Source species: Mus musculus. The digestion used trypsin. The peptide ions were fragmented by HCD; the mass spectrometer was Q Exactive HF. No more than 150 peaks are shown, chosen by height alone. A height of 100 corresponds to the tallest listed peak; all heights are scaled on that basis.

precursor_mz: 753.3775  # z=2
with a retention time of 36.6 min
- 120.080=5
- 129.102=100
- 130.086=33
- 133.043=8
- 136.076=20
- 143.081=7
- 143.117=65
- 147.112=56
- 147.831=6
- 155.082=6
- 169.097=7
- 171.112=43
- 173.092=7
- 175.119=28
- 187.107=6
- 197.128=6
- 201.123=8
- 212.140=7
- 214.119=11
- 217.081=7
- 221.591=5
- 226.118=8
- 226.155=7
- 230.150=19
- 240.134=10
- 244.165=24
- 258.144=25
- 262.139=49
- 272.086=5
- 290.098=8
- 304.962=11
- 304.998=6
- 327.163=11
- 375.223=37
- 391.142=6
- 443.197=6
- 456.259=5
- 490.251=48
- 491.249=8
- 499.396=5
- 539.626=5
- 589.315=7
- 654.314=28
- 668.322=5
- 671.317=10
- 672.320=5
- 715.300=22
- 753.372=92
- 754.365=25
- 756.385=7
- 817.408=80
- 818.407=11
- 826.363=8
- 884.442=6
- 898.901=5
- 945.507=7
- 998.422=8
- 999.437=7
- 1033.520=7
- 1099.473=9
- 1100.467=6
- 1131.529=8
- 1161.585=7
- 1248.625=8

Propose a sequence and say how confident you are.
GLSSDTKPMVN[+0.9840]LDK
Chance of being right: 99%

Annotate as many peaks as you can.
129.102 (y1-H2O) | 130.086 (y1-NH3) | 143.117 (a2) | 147.112 (y1) | 171.112 (b2) | 201.123 (int(LS)) | 217.081 (int(DT)) | 226.155 (int(KP)) | 230.150 (a3) | 240.134 (b3-H2O) | 258.144 (b3) | 262.139 (y2) | 272.086 (int(SSD-H2O)) | 290.098 (int(SSD)) | 327.163 (b4-H2O) | 375.223 (y3) | 391.142 (int(SSDT)) | 443.197 (int(PMVN[+0.9840])) | 456.259 (int(KPMV)) | 490.251 (y4) | 589.315 (y5) | 668.322 (y12++) | 671.317 (b13-H2O++) | 753.372 (prec++) | 817.408 (y7) | 818.407 (y7 iso1) | 945.507 (y8) | 1131.529 (b11) | 1161.585 (y10) | 1248.625 (y11)

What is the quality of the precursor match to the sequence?
Computed m/z 753.3794, giving -2.6 ppm error.

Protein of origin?
SAP domain-containing ribonucleoprotein (Sarnp, Q9D1J3), residues 136 to 149.

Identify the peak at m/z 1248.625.
The peak at m/z 1248.625 comes from y11, that is, the last 11 residues (SDTKPMVNLDK), charge 1+.

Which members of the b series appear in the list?
b2, b3 and b11.